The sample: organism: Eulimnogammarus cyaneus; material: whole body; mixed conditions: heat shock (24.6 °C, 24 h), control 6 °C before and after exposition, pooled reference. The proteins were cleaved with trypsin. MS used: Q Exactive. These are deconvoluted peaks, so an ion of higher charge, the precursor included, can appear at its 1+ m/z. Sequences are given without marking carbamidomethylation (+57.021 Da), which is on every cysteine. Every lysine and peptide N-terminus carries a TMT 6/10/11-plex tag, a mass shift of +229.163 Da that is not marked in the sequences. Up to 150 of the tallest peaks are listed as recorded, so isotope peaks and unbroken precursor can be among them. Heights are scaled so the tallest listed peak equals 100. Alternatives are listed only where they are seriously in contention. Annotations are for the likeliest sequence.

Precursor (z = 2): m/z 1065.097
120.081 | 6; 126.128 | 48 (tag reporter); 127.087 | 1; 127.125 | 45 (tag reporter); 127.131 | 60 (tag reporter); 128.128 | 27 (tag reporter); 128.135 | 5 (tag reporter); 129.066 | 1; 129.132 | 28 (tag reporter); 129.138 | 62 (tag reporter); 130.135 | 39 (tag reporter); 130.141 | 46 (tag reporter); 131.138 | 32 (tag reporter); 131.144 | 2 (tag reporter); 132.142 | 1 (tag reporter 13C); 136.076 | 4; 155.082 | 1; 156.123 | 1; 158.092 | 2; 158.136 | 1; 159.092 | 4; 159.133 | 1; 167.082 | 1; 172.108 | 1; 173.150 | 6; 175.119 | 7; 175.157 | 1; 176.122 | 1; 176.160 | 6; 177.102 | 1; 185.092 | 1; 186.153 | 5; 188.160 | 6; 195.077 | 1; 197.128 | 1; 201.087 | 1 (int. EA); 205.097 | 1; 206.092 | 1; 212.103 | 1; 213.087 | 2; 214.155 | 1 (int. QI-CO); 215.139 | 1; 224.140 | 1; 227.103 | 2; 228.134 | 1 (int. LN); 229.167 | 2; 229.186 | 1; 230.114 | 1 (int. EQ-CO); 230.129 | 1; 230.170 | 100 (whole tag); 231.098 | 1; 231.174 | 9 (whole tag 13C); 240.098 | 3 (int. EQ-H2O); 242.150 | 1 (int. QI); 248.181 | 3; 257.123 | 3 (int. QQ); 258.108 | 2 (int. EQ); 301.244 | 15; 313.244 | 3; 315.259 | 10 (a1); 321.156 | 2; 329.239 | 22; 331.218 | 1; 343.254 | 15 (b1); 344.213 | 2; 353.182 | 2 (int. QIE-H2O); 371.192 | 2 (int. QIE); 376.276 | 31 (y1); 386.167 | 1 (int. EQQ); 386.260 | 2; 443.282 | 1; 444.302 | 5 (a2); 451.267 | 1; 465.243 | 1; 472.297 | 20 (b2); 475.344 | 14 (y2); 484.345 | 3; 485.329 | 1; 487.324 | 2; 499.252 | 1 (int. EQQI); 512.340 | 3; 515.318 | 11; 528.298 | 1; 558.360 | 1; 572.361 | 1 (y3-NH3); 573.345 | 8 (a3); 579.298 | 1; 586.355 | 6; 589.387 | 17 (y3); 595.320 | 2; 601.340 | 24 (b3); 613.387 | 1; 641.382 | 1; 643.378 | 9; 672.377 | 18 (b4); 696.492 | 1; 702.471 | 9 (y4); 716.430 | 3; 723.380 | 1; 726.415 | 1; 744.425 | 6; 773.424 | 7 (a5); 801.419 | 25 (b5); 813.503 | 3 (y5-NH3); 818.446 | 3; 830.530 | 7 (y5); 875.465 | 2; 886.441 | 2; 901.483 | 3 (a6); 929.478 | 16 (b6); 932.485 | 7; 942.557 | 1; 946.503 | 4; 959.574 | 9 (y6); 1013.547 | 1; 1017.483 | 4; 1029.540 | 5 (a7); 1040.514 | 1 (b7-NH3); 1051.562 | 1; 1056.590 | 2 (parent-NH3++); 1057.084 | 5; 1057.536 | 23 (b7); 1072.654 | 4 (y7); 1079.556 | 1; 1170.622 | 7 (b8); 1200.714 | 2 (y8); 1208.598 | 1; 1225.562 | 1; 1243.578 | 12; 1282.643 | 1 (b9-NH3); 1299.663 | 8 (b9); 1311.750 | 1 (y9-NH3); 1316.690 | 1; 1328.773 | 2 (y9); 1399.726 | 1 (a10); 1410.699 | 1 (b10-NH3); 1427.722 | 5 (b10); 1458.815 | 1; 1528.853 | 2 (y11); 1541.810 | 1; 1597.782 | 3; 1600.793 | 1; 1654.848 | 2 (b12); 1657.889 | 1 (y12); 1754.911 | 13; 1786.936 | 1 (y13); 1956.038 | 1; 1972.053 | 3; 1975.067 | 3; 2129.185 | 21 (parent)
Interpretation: LEEAEQQIEQLNVK
Probability: 99%
Other candidates: nothing close
Modifications: only the fixed ones | Matched intensity: 77% | Bond coverage: 13 of 13 | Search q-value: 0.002